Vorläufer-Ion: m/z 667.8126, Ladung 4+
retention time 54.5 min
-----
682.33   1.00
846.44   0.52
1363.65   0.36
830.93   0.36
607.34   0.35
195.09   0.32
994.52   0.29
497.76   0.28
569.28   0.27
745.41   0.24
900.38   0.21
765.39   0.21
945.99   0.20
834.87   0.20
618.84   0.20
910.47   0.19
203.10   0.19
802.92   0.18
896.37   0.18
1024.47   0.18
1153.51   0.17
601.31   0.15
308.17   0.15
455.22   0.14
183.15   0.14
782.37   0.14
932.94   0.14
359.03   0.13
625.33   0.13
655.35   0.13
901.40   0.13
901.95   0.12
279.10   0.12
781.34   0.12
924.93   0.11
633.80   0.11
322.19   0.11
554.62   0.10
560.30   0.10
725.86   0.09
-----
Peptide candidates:
* TTYDSSLSSYTVPLEKDNSEEFR, probability 0.90
Monoisotopic mass: 2667.2188 Da
Source protein: Ataxin-2-like protein (Atxn2l, Q7TQH0)
Protein positions: 266-288
Organism: Mus musculus
Explained peaks: 203.10 [b2] | 322.19 [y2] | 455.22 [y11³⁺] | 633.80 [y10²⁺] | 682.33 [y11²⁺] | 781.34 [y6] | 896.37 [y7] | 1024.47 [y8] | 1153.51 [y9] | 1363.65 [y11]

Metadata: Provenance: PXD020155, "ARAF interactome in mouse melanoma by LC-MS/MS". Taxon: Mus musculus. Sample details: strain: NRAS-mutated mouse melanoma cells; material: cultured melanoma cells; medium: HAM F-12 with 10% fetal bovine serum; extract: anti-ARAF immunoprecipitation, on-bead tryptic digest. Cleavage enzyme: trypsin. Spectra were acquired by HCD fragmentation; the instrument was Q Exactive HF-X.